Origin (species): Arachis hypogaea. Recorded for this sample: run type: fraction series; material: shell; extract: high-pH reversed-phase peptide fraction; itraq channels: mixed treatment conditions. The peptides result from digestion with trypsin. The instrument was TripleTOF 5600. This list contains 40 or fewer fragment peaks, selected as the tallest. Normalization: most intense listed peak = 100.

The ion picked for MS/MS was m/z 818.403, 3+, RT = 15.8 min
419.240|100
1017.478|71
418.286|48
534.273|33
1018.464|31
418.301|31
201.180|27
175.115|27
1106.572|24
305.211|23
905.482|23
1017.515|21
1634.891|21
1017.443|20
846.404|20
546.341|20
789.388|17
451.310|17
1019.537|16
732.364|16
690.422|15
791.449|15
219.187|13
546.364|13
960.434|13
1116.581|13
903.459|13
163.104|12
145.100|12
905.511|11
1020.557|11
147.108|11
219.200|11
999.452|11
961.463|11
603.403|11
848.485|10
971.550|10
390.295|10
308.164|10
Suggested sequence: (+304.21)-LAGGSTGGNSSGSVGGGGGPTN(+0.98)MLR (0.99)
Modified residues: an iTRAQ 8-plex tag on the N-terminus and deamidation on N22; Calculated mass: 2452.1919 Da; Bond coverage: 14 of 24; Source protein: MLO-like protein (MLO, A0A445BVU9); Species: Arachis hypogaea
Annotation:
m/z 305.211: cleaved tag
m/z 390.295: a1
m/z 418.301: b1
m/z 419.240: y3
m/z 534.273: y4
m/z 546.364: b3
m/z 690.422: b5
m/z 732.364: y6
m/z 789.388: y7
m/z 791.449: b6
m/z 846.404: y8
m/z 848.485: b7
m/z 905.511: b8
m/z 999.452: y11-H2O
m/z 1017.478: y11
m/z 1018.464: y24++
m/z 1019.537: b9
m/z 1106.572: b10